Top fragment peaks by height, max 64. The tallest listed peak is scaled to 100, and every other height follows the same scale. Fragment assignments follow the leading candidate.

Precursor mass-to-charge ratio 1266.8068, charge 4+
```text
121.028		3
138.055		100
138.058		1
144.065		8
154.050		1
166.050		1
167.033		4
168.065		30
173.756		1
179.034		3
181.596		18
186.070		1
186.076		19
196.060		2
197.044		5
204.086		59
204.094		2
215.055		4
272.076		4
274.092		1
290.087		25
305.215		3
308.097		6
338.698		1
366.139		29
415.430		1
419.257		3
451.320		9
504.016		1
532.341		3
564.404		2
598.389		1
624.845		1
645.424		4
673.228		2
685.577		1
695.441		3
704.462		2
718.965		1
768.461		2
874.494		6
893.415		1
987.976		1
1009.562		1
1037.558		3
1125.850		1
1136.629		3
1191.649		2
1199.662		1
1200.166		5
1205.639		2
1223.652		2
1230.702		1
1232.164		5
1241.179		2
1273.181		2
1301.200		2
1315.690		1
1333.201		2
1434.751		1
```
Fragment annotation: y1 +K[+304.2071] at 451.320, y2 +I at 564.404, y4 +GM[+15.9949] at 768.461, b1 +[+304.2071]-N at 419.257, b2 +L at 532.341, b3 +I at 645.424, b5 +ND at 874.494, b6 +Y at 1037.558, b7 +V at 1136.629, b8 +S at 1223.652, y4-CH4SO at 704.462, b8-H2O at 1205.639, a6 at 1009.562, oxonium HexNAc fragment at 138.055, oxonium HexNAc fragment at 144.065, oxonium HexNAc-2H2O at 168.065, oxonium HexNAc-H2O at 186.076, oxonium HexNAc at 204.086, oxonium NeuGc-H2O at 290.087, oxonium NeuGc at 308.097, oxonium HexHexNAc at 366.139, Y1^2 at 1333.201, Y2^2 at 1434.751, intact tag at 305.215
Putative IDs:
1. [+304.2071]-NLINDYVSN[+2601.8945]QTQGM[+15.9949]IK[+304.2071] - 0.90
Elemental formula: C192[13C]14H337N31[15N]4O107S
Mass error: -1.9 ppm
Bonds covered: 10 of 15
Protein match: Serine protease inhibitor A3K (Serpina3k, P07759)
Protein positions: 177-192
Organism: Mus musculus
Precursor neutral mass: 5063.198 Da
Order not fixed by the main ion series: N4-D5, N9-Q12, G13-M14

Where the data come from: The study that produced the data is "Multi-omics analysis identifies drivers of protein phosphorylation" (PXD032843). The sample was sourced from Mus musculus. Proteins were cut into peptides with trypsin. Fragmentation: HCD.